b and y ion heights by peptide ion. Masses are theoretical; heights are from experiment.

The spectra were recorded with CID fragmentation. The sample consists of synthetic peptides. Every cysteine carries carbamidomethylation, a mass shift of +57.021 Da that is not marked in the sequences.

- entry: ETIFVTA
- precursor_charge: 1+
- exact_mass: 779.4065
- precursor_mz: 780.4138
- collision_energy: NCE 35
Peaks
344.182 ... 81 <b3>
437.239 ... 81 <y4>
491.250 ... 209 <b4>
550.324 ... 46 <y5>
590.318 ... 999 <b5>
691.366 ... 441 <b6>

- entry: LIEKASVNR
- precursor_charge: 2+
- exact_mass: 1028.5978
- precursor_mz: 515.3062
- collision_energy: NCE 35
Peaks
175.119 ... 30 <y1>
227.175 ... 230 <b2>
289.162 ... 70 <y2>
337.701 ... 80 <y6 2+>
356.218 ... 100 <b3>
371.229 ... 30 <b7 2+>
388.230 ... 80 <y3>
402.222 ... 370 <y7 2+>
458.764 ... 290 <y8 2+>
475.262 ... 480 <y4>
484.313 ... 90 <b4>
546.299 ... 999 <y5>
555.350 ... 150 <b5>
642.382 ... 40 <b6>
674.394 ... 440 <y6>
741.451 ... 30 <b7>
803.437 ... 779 <y7>
855.493 ... 30 <b8>
916.521 ... 10 <y8>

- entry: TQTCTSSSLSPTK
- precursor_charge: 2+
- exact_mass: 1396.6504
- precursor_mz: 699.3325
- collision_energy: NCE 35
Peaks
230.114 ... 204 <b2>
331.161 ... 74 <b3>
345.213 ... 314 <y3>
432.245 ... 407 <y4>
491.192 ... 37 <b4>
545.329 ... 55 <y5>
584.779 ... 92 <y11 2+>
592.240 ... 37 <b5>
632.361 ... 92 <y6>
648.809 ... 37 <y12 2+>
679.272 ... 19 <b6>
719.393 ... 130 <y7>
806.425 ... 166 <y8>
907.473 ... 204 <y9>
966.420 ... 130 <b9>
1053.452 ... 148 <b10>
1067.504 ... 314 <y10>
1150.505 ... 92 <b11>
1168.551 ... 999 <y11>
1251.552 ... 37 <b12>

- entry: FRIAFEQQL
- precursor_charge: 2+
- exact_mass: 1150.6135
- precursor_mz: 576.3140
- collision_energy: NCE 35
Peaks
260.160 ... 70 <y2>
304.177 ... 70 <b2>
382.708 ... 10 <b6 2+>
388.219 ... 40 <y3>
417.261 ... 200 <b3>
446.737 ... 110 <b7 2+>
488.298 ... 170 <b4>
502.780 ... 130 <y8 2+>
510.767 ... 999 <b8 2+>
517.262 ... 70 <y4>
635.366 ... 170 <b5>
664.330 ... 50 <y5>
735.367 ... 10 <y6>
764.409 ... 140 <b6>
848.451 ... 80 <y7>
892.468 ... 160 <b7>
1020.526 ... 130 <b8>

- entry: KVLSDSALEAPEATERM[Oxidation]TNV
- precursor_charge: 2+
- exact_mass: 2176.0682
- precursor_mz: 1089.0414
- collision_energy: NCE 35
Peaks
543.314 ... 241 <b5>
636.313 ... 69 <y5>
701.383 ... 138 <b7>
765.356 ... 69 <y6>
814.467 ... 241 <b8>
849.439 ... 34 <b16 2+>
866.404 ... 103 <y7>
922.957 ... 69 <b17 2+>
937.441 ... 172 <y8>
943.509 ... 517 <b9>
973.480 ... 103 <b18 2+>
975.460 ... 34 <y18 2+>
1014.547 ... 792 <b10>
1030.502 ... 344 <b19 2+>
1066.483 ... 103 <y9>
1163.536 ... 999 <y10>
1234.573 ... 689 <y11>
1240.642 ... 103 <b12>
1311.679 ... 69 <b13>
1363.616 ... 344 <y12>
1412.727 ... 103 <b14>
1476.700 ... 172 <y13>
1541.769 ... 69 <b15>
1547.737 ... 69 <y14>
1634.769 ... 241 <y15>
1749.796 ... 34 <y16>
1836.828 ... 34 <y17>

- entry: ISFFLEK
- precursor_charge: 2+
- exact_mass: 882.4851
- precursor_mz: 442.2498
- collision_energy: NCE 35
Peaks
147.113 ... 10 <y1>
201.123 ... 240 <b2>
276.155 ... 20 <y2>
342.192 ... 20 <y5 2+>
389.239 ... 30 <y3>
495.260 ... 10 <b4>
536.308 ... 100 <y4>
608.344 ... 10 <b5>
683.376 ... 999 <y5>
737.387 ... 20 <b6>
770.408 ... 519 <y6>

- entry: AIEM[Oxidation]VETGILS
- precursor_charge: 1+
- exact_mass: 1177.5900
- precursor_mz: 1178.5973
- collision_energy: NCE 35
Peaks
461.206 ... 10 <b4>
560.275 ... 30 <b5>
619.330 ... 10 <y6>
689.317 ... 60 <b6>
718.398 ... 20 <y7>
790.365 ... 60 <b7>
847.387 ... 190 <b8>
960.471 ... 999 <b9>
1073.555 ... 779 <b10>